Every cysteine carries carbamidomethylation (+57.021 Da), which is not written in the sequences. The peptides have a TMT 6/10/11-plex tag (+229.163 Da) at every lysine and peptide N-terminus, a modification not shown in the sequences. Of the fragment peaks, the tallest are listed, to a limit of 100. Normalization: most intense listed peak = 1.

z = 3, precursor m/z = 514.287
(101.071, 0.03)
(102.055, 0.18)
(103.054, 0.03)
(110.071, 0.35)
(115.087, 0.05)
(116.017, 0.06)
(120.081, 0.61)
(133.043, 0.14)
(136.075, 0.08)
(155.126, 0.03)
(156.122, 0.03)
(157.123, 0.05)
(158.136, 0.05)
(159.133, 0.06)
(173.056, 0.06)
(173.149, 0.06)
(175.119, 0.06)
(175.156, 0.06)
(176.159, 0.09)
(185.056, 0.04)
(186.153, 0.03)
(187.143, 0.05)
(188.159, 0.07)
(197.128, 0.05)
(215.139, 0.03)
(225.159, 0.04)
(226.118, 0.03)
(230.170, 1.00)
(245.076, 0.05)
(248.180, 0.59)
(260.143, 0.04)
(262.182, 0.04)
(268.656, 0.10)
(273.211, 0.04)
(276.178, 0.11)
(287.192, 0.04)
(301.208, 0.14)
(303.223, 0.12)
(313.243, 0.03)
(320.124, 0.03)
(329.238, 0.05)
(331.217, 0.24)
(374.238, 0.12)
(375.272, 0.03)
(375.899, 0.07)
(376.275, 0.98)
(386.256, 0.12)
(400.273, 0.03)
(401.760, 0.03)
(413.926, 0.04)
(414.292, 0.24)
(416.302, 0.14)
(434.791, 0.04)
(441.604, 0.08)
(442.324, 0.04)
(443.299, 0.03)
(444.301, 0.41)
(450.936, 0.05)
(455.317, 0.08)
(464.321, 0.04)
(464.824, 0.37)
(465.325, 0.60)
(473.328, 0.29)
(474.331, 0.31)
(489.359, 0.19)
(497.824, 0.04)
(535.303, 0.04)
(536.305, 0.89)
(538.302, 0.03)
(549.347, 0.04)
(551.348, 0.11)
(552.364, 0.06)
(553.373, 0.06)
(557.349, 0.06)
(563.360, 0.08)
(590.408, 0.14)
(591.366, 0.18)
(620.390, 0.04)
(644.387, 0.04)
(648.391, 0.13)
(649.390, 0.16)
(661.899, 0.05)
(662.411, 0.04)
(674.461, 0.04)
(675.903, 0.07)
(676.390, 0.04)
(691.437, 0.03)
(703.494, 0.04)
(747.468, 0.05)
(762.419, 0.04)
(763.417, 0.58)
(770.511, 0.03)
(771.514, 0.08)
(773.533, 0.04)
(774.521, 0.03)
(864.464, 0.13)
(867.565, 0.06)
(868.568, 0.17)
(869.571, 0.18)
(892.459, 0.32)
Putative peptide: TLFGDELCK (near certain, 99%)
Modified residues: only the fixed ones | Explained intensity: 47% | Cleavages seen: 8 of 8 | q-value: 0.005 | From protein: Albumin (ALB, P02769) | Protein positions: 92-100 | Termini: one end was not made by the enzyme
What each peak is: 230.17 = intact tag; 376.28 = y1; 536.31 = y2; 120.08 = imm(F); 763.42 = b5; 444.30 = b2; 892.46 = b6; 331.22 = b1; 102.06 = imm(E); 591.37 = b3; 649.39 = y3; 416.30 = a2; 133.04 = imm(C(cam)); 648.39 = b4; 864.46 = a6; 303.22 = a1; 268.66 = y2++; 260.14 = y2-NH3++; 320.12 = FGD internal

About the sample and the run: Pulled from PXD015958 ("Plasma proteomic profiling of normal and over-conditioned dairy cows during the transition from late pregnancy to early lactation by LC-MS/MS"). Sample organism: Bos taurus. Sample details: strain: Holstein; material: blood plasma. Proteins were digested with trypsin. MS instrument: Q Exactive Plus.